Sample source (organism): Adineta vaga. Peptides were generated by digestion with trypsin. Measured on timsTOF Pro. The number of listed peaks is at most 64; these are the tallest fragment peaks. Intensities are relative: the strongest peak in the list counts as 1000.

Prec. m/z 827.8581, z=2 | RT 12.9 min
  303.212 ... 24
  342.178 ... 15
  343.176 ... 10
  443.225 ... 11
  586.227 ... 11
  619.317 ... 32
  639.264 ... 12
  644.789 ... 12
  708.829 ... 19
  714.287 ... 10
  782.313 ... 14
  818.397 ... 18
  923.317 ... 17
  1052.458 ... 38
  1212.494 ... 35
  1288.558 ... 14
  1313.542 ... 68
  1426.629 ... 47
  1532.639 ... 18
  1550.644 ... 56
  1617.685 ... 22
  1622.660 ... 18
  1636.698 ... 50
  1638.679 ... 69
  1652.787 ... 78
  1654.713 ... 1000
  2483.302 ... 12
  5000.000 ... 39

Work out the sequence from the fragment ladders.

Given a precursor m/z of 827.8581 and a charge of 2+, the neutral mass equals 1653.702 Da.

y series, C-terminal end first, starting from the mass of water plus a proton (19.018):
y2 303.212: +284.194 = a mass that would fit K + R
y ion 619.317: +316.105 = residues left unassigned
y ion 1052.458: +433.141 = residues left unassigned
y ion 1212.494: +160.036 = C(+57.02)
y ion 1313.542: +101.048 = T
y ion 1426.629: +113.087 = L/I
Whole peptide (MH+) minus the last y ion: 228.08 = a mass that would fit M + P, or N + N

Take a proton (1.007) as the start and read the b series from the N-terminus:
b ion 342.178: +341.171 = residues left unassigned
b ion 443.225: +101.047 = T
b ion 923.317: +480.092 = residues left unassigned

Joining the ladders at b 923.317 and y 1052.458: 320.06 = maybe C(+57.02) + C(+57.02)
Joining the ladders at b 923.317 and y 619.317: 113.08 = L/I

Putting the steps together: [gap 228.08]LTC[+57.0215][gap 320.06]L[gap 316.105][gap 284.194]. This is not a full sequence. I and L are not distinguished.

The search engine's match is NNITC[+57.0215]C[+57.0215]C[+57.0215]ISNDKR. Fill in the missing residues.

- NN: calculated 228.086, observed 228.08
- C[+57.0215]C[+57.0215]: calculated 320.061, observed 320.06
- SND: calculated 316.102, observed 316.105
- KR: calculated 284.196, observed 284.194
The whole peptide comes to 1653.702 Da, against 1653.702 measured.

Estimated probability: 99%
Fragment assignments: y2 = 303.212, y5 = 619.317, y8 = 1052.458, y9 = 1212.494, y10 = 1313.542, y11 = 1426.629, b3 = 342.178, b4 = 443.225, b7 = 923.317, b5-NH3 = 586.227, prec = 1654.713